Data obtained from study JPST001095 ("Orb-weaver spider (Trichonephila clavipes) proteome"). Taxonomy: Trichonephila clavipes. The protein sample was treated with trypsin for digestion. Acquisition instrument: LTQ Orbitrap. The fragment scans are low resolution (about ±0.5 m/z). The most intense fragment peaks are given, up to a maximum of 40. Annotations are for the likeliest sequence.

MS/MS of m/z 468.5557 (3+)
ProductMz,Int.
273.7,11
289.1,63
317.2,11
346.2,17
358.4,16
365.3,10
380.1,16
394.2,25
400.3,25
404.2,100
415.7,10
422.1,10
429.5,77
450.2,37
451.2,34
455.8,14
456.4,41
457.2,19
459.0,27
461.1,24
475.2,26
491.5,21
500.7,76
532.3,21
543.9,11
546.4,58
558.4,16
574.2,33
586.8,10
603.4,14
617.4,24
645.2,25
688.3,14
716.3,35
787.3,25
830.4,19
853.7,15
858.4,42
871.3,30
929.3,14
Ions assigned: y(3) at 289.1, y(4) at 404.2, y(6) at 546.4, y(6)++ at 273.7, y(7) at 617.4, y(8) at 688.3, y(9)++ at 380.1, y(10) at 830.4, y(10)++ at 415.7, b(4) at 317.2, b(7) at 574.2, b(9) at 716.3, b(10) at 787.3, b(10)++ at 394.2, b(11) at 858.4, b(11)++ at 429.5, b(14)++ at 558.4, b(15)++ at 586.8, b(12)-H2O++ or y(11)-H2O++ at 456.4, y(5) or b(6) at 475.2, y(12)++ or b(13)++ at 500.7, b(8) or y(15)++ at 645.2, b(12) or y(11) at 929.3
Matches:
1. GGDSSAVAAAAAADGGR 99%
PTMs: none | Elemental formula: C54H90N20O24 | Calculated monoisotopic mass: 1402.6437 Da | Intensity explained: 69% | Backbone bonds with an ion: 9 of 16 | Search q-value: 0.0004 | Protein match: Major ampullate spidroin 3B variant 3 (MaSp3B3, A0A8X6WIM3) | Protein positions: 723-739 | Species: Trichonephila clavipes | Observed mass: 1402.645 Da